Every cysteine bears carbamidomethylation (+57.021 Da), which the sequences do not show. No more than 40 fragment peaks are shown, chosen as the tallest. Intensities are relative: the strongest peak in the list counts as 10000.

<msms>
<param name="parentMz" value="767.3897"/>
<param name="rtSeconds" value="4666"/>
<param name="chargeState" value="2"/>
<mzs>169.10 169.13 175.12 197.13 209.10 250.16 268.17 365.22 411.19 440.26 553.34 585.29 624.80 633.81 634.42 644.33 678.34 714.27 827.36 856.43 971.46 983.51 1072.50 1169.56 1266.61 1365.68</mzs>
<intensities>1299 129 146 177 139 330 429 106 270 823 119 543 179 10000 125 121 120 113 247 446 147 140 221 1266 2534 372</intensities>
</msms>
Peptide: APVPPTDCE(me)IPPAR
Confidence: highly likely
Formula: C67H108N18O21S | Theoretical neutral mass: 1532.7657 Da | Mass error: -0.6 ppm | Share of listed intensity explained: 96% | Protein: Ferredoxin oxidoreductase alpha subunit (forA2, O67229) | Location: 211-224 | Precursor neutral mass: 1532.765 Da | Residues the ladder does not order: A1-P2, C8-E9, P11-A13
Fragment assignments:
| m/z | ion |
|---|---|
| 633.81 | y11++ |
| 1266.61 | y11 |
| 169.10 | b2 |
| 1169.56 | y10 |
| 440.26 | y4 |
| 585.29 | y10++ |
| 856.43 | y7 |
| 268.17 | b3 |
| 1365.68 | y12 |
| 250.16 | b3-H2O |
| 411.19 | PPTD internal |
| 1072.50 | y9 |
| 624.80 | y11-H2O++ |
| 197.13 | PV internal |
| 971.46 | y8 |
| 175.12 | y1 |
| 169.13 | PV-CO internal |
| 678.34 | b7 |
| 553.34 | y5 |
| 714.27 | PPTDCE(me) internal |
| 365.22 | b4 |

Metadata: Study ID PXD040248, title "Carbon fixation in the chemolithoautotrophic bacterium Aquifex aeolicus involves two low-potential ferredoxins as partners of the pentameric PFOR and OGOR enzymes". The sample is from Aquifex aeolicus. Sample conditions: strain: VF5; material: cells; medium: SME mineral medium with H2/CO2 and thiosulfate; time: late exponential phase; extract: soluble fraction. Proteins were cut into peptides with trypsin. Instrument: Q Exactive (fragmentation by HCD).